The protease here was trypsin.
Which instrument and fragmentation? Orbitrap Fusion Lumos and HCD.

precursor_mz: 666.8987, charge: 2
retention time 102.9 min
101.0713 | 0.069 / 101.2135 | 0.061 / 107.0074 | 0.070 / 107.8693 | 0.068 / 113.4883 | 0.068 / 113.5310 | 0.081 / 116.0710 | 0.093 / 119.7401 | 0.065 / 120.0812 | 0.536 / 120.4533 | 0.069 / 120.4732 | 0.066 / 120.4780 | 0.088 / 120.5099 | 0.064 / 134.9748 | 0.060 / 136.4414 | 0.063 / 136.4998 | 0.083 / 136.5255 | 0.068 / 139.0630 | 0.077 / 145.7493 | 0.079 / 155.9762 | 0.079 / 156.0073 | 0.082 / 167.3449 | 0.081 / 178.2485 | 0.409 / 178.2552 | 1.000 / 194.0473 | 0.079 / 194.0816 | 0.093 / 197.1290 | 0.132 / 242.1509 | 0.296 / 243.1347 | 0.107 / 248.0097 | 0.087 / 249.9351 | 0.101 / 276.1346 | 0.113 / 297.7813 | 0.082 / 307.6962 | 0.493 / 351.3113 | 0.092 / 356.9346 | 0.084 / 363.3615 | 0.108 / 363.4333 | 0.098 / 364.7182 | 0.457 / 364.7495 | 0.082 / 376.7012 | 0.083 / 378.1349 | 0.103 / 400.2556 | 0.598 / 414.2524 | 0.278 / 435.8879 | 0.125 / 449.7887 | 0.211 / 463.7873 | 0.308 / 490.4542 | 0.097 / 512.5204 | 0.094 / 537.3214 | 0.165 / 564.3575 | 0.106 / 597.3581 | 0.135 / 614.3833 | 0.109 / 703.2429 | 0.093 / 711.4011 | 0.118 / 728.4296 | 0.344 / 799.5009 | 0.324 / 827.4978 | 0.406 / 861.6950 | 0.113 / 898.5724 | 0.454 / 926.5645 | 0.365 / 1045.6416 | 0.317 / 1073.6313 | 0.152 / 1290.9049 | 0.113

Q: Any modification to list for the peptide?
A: Yes. On the peptide: a TMT 6/10/11-plex tag on the N-terminus.

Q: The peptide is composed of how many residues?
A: Its length is 9 residues.

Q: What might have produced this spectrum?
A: (+229.16)-RLDNVVFQL, probability 0.95

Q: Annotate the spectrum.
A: immonium Q at 101.0713; immonium F at 120.0812; y2-H2O at 242.1509; y2-NH3 at 243.1347; b4 2+ at 364.7182; b5 2+ at 414.2524; b6 2+ at 463.7873; b7 2+ at 537.3214; b3-NH3 at 597.3581; b3 at 614.3833; b4-NH3 at 711.4011; b4 at 728.4296; a5 at 799.5009; b5 at 827.4978; a6 at 898.5724; b6 at 926.5645; a7 at 1045.6416; b7 at 1073.6313

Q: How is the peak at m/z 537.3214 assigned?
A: m/z 537.3214 is due to b7 2+, that is, the first 7 residues (RLDNVVF), charge 2+.